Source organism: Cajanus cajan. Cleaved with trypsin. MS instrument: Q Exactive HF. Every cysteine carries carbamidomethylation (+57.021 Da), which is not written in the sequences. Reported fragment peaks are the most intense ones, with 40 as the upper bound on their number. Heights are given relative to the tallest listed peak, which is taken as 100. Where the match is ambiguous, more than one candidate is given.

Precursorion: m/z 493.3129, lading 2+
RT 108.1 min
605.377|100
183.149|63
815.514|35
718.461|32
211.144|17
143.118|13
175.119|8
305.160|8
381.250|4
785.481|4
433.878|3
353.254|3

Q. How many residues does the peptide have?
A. 9 residues long.

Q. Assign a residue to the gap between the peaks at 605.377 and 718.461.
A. A difference of 113.084 is observed; it matches leucine or isoleucine (L/I), residue mass 113.084.

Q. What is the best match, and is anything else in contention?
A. GLPILGIFR, probability 0.99

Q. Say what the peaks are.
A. 143.118 -> a2 | 175.119 -> y1 | 183.149 -> internal LP-28 | 211.144 -> internal LP | 305.160 -> y2-17 | 353.254 -> a4 | 381.250 -> b4 | 605.377 -> y5 | 718.461 -> y6 | 815.514 -> y7